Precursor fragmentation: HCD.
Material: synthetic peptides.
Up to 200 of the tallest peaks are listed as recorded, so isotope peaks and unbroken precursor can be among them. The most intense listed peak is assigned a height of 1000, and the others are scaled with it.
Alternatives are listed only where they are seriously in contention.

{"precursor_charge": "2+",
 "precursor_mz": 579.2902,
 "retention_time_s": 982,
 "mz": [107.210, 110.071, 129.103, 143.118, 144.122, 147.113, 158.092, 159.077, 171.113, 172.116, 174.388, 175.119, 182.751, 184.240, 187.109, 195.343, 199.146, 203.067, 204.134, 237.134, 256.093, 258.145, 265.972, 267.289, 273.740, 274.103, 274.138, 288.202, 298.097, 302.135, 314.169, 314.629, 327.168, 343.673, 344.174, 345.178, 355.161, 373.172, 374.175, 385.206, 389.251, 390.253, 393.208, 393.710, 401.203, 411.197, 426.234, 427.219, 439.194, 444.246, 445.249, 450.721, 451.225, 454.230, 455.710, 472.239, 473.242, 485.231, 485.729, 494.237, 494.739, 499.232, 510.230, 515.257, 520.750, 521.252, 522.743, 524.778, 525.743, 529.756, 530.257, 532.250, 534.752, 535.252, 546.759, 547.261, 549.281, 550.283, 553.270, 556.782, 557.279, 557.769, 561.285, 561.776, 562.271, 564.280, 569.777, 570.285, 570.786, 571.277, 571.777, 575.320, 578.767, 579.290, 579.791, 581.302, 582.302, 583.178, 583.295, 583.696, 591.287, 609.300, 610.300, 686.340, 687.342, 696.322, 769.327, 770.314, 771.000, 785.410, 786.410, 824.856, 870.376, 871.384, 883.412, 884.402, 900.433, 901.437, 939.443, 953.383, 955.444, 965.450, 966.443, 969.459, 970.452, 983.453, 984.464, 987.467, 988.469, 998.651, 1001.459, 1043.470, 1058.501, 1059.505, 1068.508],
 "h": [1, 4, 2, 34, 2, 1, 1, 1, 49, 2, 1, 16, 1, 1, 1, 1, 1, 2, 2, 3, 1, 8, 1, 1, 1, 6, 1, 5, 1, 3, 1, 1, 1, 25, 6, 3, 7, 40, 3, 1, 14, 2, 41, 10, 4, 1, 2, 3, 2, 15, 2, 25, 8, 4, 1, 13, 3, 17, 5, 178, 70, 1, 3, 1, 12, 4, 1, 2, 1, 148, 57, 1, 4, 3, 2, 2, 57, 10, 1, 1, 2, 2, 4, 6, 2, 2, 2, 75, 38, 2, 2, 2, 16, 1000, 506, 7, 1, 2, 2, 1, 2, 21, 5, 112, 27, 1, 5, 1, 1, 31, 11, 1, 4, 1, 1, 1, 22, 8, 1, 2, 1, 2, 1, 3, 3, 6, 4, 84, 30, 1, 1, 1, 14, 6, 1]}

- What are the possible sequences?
  VASDVHC[+57.0215]TLR
Confidence: high

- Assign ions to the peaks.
  y1 at 175.119 | y2 at 288.202 | y3 at 389.251 | y4 at 549.281 | y5 at 686.340 | y5++ at 343.673 | y6 at 785.410 | y6++ at 393.208 | y7 at 900.433 | y7++ at 450.721 | y8 at 987.467 | y8++ at 494.237 | y9 at 1058.501 | y9++ at 529.756 | b2 at 171.113 | b3 at 258.145 | b4 at 373.172 | b5 at 472.239 | b6 at 609.300 | b7 at 769.327 | b8 at 870.376 | b9 at 983.453 | y1-NH3 at 158.092 | y4-NH3 at 532.250 | y7-NH3 at 883.412 | y8-H2O at 969.459 | y8-H2O++ at 485.231 | y9-H2O++ at 520.750 | b4-H2O at 355.161 | b5-H2O at 454.230 | b6-H2O at 591.287 | b9-H2O at 965.450 | a2 at 143.118 | a4 at 345.178 | a5 at 444.246 | a6 at 581.302 | precursor-H2O++ at 570.285 | precursor++ at 579.290 | internal-AS at 159.077 | internal-SD at 203.067 | internal-VH at 237.134 | internal-ASD-H2O at 256.093 | internal-ASD at 274.103 | internal-HC[+57.0215] at 298.097 | internal-SDV at 302.135 | internal-SDVH at 439.194 | immonium H at 110.071 | a2 M+1 at 144.122 | b2 M+1 at 172.116 | y5++ M+1 at 344.174 | b4 M+1 at 374.175 | y3 M+1 at 390.253 | y6++ M+1 at 393.710 | a5 M+1 at 445.249 | y7++ M+1 at 451.225 | b5 M+1 at 473.242 | y8-H2O++ M+1 at 485.729 | y8++ M+1 at 494.739 | y9-H2O++ M+1 at 521.252 | y9++ M+1 at 530.257 | y4 M+1 at 550.283 | precursor-H2O++ M+1 at 570.786 | precursor++ M+1 at 579.791 | a6 M+1 at 582.302 | b6 M+1 at 610.300 | y5 M+1 at 687.342 | y6 M+1 at 786.410 | b8 M+1 at 871.384 | y7 M+1 at 901.437 | b9 M+1 at 984.464 | y8 M+1 at 988.469 | y9 M+1 at 1059.505

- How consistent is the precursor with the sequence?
  Calc. m/z 579.2902, error 0.0 ppm.